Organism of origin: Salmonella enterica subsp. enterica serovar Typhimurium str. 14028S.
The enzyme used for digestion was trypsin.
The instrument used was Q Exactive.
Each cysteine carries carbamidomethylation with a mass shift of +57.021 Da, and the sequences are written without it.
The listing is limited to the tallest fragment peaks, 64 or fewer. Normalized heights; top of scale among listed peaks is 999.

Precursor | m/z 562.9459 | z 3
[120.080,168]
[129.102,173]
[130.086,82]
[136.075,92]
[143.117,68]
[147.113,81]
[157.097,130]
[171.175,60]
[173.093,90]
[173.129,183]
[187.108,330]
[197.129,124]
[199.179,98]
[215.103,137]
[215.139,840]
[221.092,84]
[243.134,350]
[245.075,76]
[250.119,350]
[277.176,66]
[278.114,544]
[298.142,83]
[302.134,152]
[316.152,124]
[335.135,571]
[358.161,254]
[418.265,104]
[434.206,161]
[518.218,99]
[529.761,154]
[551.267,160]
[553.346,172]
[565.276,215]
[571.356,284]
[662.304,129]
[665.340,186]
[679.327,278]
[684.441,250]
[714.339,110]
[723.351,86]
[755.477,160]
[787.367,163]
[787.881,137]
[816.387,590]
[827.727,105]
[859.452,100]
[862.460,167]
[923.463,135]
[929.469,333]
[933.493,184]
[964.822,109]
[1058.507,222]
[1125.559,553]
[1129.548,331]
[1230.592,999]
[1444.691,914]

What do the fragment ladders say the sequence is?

At charge 3+, a precursor m/z of 562.9459 gives a neutral mass of 1685.816 Da.

The y ions, taken from the C-terminus, build up from water plus a proton (19.018):
y1 147.113: +128.095 = K
y 551.267: +404.154 = a gap of unknown composition
y 679.327: +128.060 = Q
y 816.387: +137.060 = H
y 929.469: +113.082 = L/I
y 1058.507: +129.038 = E
y 1129.548: +71.041 = A
y 1230.592: +101.044 = T
y 1444.691: +214.099 = tentatively D + V, order unknown
Gap between the last y ion and the whole peptide (MH+): 242.13 = tentatively E + L/I, or K + N, order unknown

Start at 1.007 (a proton) and follow the b series from the N-terminus:
b2 243.134: +242.127 = tentatively E + L/I, or K + N, order unknown
b3 358.161: +115.027 = D

From b 358.161, y 1230.592 and the neutral mass: 99.08 = V

Sequence with mass gaps: [gap 242.127]DVTAELHQ[gap 404.154]K. L stands for leucine or isoleucine, which have the same mass.

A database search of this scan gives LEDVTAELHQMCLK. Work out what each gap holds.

LE weighs 242.127, for the gap of 242.127.
MC[Carbamidomethyl]L weighs 404.155, for the gap of 404.154.
Calculated mass 1685.812 Da; observed 1685.816 Da.

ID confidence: 0.99
Peaks accounted for:
y1	147.113
y4	551.267
y5	679.327
y6	816.387
y7	929.469
y8	1058.507
y8++	529.761
y9	1129.548
y9++	565.276
y10	1230.592
y11++	665.340
y12	1444.691
y13++	787.367
b2	243.134
b3	358.161
y1-H2O	129.102
y1-NH3	130.086
y5-NH3	662.304
y12-NH3++	714.339
a2	215.139
int(TA)	173.093
int(DV-CO)	187.108
int(DV)	215.103
int(ED)	245.075
int(DVT-H2O)	298.142
int(TAE)	302.134
int(DVT)	316.152
Apparently also in the isolation window: RVTITIAADSIETAVK/3 at m/z 563.33, with y4 418.265, b5 571.356, b6 684.441, b7 755.477, y9 933.493